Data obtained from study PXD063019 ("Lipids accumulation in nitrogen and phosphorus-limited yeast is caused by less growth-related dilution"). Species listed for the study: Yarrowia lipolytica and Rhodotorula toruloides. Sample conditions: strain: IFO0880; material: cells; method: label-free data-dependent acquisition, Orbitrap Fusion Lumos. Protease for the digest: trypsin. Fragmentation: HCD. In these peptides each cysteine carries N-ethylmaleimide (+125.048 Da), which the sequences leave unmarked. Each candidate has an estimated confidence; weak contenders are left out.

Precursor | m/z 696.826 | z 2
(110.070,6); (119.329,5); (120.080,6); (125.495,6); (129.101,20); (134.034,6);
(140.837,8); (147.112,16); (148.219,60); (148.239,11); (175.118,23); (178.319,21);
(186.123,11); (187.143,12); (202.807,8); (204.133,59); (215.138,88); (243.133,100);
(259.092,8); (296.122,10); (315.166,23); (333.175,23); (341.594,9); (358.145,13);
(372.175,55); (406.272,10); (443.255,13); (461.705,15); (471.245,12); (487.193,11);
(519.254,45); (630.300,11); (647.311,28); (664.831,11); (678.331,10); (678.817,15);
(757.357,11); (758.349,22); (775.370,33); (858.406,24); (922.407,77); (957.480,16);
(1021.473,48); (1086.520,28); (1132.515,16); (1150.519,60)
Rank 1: LEEVM[Oxidation]QQWEGK
ID confidence: 99%
Molecular formula: C60H93N15O21S | Calculated monoisotopic mass: 1391.6391 Da | Explained intensity: 73% | Backbone bonds with an ion: 9 of 10 | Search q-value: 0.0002 | Order taken from the database: L1-E2
Matched peaks: y1-H2O = 129.101; y1 = 147.112; y2-H2O = 186.123; y2 = 204.133; a2 = 215.138; b2 = 243.133; int. EE = 259.092; y3-H2O = 315.166; y3 = 333.175; b3 = 372.175; y7++ = 461.705; b4 = 471.245; y4 = 519.254; y5 = 647.311; y6-H2O = 757.357; y6-NH3 = 758.349; y6 = 775.370; y7-CH4SO = 858.406; y7 = 922.407; y8-CH4SO = 957.480; y8 = 1021.473; y9-CH4SO = 1086.520; y9 = 1150.519